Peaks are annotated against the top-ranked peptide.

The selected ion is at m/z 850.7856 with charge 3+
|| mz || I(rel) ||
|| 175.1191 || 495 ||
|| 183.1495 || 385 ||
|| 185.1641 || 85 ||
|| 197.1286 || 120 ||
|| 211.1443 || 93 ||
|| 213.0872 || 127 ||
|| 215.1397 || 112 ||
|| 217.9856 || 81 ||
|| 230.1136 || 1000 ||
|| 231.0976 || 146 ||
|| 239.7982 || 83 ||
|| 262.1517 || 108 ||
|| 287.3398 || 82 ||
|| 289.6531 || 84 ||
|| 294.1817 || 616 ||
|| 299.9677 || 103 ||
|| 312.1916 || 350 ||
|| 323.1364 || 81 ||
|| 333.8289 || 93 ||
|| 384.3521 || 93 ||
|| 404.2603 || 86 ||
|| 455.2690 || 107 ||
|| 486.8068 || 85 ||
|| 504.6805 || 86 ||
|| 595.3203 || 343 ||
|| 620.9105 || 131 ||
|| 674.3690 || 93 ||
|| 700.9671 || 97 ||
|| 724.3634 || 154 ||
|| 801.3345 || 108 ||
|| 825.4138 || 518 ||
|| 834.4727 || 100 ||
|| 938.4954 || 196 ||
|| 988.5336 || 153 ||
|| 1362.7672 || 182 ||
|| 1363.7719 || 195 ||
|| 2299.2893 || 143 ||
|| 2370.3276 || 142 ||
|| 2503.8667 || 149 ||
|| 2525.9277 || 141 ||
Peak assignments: 175.1191: y1 | 262.1517: y2 | 289.6531: y5-NH3^2+ | 294.1817: internal-PLT-H2O | 312.1916: internal-PLT | 595.3203: y5 | 724.3634: y6 | 825.4138: y7 | 938.4954: y8 | 1362.7672: y12 | 1363.7719: y12 13C
Proposed peptide: WTGINALDM[+15.9949]GIPLTLITESVFSR (prob. 80%); W[+15.9949]TGINALDMGIPLTLITESVFSR (prob. 10%)
The peaks do not settle the modification site.
Protein: 6-phosphogluconate dehydrogenase, decarboxylating (gnd, A0AAW4ALD8)
Organism: Vibrio anguillarum
Neutral mass: 2549.335 Da

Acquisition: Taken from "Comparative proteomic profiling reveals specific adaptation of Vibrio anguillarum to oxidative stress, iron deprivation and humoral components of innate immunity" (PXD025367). Material from Vibrio anguillarum was analysed. The protease used was trypsin. Data were collected with HCD fragmentation on Q Exactive.